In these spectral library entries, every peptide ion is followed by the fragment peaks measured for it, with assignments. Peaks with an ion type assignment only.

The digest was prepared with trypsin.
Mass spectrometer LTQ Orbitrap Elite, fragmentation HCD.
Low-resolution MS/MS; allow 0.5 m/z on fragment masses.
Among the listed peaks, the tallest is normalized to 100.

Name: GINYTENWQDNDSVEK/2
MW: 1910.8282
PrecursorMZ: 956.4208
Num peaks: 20
171.1 24 b2
258.1 23 y2-H2O
276.2 23 y2
285.2 93 b3
462.2 51 y4
549.1 24 b5
577.1 32 y5
678.6 38 b6
691.2 34 y6
806.4 53 y7
917.4 29 y8-NH3
934.4 82 y8
1120.4 83 y9
1121.4 31 y9 13C
1234.6 65 y10
1235.5 33 y10 13C
1363.6 57 y11
1364.7 34 y11 13C
1464.7 100 y12
1465.6 55 y12 13C
Confidence: near certain

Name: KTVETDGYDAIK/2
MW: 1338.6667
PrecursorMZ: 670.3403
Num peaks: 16
129.1 100 y1-H2O
147.1 23 y1
329.3 22 b3
331.2 11 y3
606.4 11 y11++
666.5 18 y6
781.4 10 y7
1009.5 13 b9
1011.5 39 y9
1012.5 23 y9 13C
1080.5 30 b10
1110.6 25 y10
1193.6 27 b11
1194.5 15 b11 13C
1211.5 49 y11
1212.6 15 y11 13C
Confidence: near certain

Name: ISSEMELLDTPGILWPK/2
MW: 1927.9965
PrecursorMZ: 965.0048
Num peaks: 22
173.1 21 a2
201.1 20 b2
244.2 100 y2
417.2 24 b4
430.3 61 y3
543.4 21 y4
656.4 26 y5
659.2 40 b6-H2O
677.3 35 b6
772.3 38 b7-H2O
773.4 22 b7-H2O 13C
790.4 26 b7
810.6 53 y7
811.7 23 y7 13C
911.6 34 y8
1026.7 78 y9
1027.7 47 y9 13C
1139.7 77 y10
1140.7 42 y10 13C
1252.9 35 y11
1253.8 30 y11 13C
1381.8 40 y12
Confidence: near certain

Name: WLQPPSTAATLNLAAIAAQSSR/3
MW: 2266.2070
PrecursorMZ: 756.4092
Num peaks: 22
272.2 24 a2
300.2 37 b2
428.3 61 b3
429.4 20 b3 13C
477.3 32 y4
525.4 22 b4
548.3 72 y5
549.3 21 y5 13C
575.1 47 b11-H2O++
619.3 100 y6
620.3 28 y6 13C
641.0 22 b12++
697.6 59 b13++
732.5 96 y7
733.5 45 y7 13C
803.5 80 y8
804.6 40 y8 13C
874.6 84 y9
875.5 42 y9 13C
920.8 77 y19++
1101.7 21 y11
1280.8 19 b12
Confidence: near certain